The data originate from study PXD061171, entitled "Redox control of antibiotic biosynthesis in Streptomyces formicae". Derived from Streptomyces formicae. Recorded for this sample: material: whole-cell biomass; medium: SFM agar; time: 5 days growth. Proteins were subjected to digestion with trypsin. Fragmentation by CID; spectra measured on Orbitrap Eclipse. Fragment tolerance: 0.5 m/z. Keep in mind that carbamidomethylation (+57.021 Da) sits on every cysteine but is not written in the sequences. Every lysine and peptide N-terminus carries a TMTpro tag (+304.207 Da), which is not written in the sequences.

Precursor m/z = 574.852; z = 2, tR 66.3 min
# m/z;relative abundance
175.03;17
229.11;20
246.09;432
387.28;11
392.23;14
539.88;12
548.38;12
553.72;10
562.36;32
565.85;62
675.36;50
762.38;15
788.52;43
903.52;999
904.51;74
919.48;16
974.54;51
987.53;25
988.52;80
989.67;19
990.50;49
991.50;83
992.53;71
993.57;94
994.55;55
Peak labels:
y1 175.03
y2-NH3 229.11
y2 246.09
b1 392.23
b3 562.36
p-H2O++ 565.85
b4 675.36
b5 788.52
b6 903.52
b6 M+1 904.51
b7 974.54
Hits:
1. SGLLLDAR, 0.98
Mods: only the fixed ones
Calculated monoisotopic mass: 1147.6886 Da
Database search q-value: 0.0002
Observed mass: 1147.689 Da